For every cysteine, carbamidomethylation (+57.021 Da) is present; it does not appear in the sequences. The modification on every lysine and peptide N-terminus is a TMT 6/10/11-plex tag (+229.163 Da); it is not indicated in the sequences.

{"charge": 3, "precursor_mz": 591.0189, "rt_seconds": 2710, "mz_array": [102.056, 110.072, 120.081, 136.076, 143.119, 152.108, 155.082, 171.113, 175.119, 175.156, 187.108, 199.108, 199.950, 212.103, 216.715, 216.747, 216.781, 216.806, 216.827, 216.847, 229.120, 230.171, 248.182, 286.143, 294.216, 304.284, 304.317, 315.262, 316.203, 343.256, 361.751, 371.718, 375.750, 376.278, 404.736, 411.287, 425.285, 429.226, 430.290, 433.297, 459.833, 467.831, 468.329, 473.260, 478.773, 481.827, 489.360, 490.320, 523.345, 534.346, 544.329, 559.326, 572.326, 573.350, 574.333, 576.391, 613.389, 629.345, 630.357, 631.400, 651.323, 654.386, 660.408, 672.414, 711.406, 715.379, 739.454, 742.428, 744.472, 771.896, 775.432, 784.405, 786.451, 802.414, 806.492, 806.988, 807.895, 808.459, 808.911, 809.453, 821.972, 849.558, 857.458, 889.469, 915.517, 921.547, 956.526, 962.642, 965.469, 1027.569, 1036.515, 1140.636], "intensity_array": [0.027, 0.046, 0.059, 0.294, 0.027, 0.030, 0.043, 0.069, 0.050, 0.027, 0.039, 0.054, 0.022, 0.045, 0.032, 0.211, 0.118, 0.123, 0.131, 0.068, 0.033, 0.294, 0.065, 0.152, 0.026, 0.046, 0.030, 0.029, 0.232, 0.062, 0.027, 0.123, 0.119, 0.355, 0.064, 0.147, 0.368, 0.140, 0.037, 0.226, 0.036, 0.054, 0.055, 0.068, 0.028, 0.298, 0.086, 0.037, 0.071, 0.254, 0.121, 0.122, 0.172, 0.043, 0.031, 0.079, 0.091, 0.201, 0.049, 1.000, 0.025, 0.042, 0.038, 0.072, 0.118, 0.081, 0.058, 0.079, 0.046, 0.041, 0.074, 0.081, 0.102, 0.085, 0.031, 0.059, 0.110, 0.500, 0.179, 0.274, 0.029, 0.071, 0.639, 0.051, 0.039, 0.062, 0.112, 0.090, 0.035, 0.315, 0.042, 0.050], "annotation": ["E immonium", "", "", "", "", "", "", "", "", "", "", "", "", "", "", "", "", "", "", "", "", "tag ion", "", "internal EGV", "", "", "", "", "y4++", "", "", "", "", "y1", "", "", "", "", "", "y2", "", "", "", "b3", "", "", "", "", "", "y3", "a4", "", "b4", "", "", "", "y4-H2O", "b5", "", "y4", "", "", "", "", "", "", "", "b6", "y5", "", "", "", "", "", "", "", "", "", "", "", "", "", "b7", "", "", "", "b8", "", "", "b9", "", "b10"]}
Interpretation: GEGVGIDVALPTGK (secure, 99%)
Formula: C73[13C]8H137N17[15N]2O24; Matched intensity: 42%; Backbone bonds with an ion: 11 of 13; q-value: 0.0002; Precursor neutral mass: 1770.035 Da
Likely interfering peptide: KYVIPGMFK (3+), giving 523.345 = y2; 654.386 = y3; 711.406 = y4; 808.459 = y5; 849.558 = b3; 921.547 = y6; 962.642 = b4

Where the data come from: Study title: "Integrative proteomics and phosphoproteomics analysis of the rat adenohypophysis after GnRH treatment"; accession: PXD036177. The analysed material came from Rattus norvegicus. Recorded for this sample: material: adenohypophysis; multiplexed conditions: negative control and GnRH (gonadorelin) treated. The digesting enzyme was trypsin. The measurements used Q Exactive HF as the mass spectrometer and HCD for fragmentation.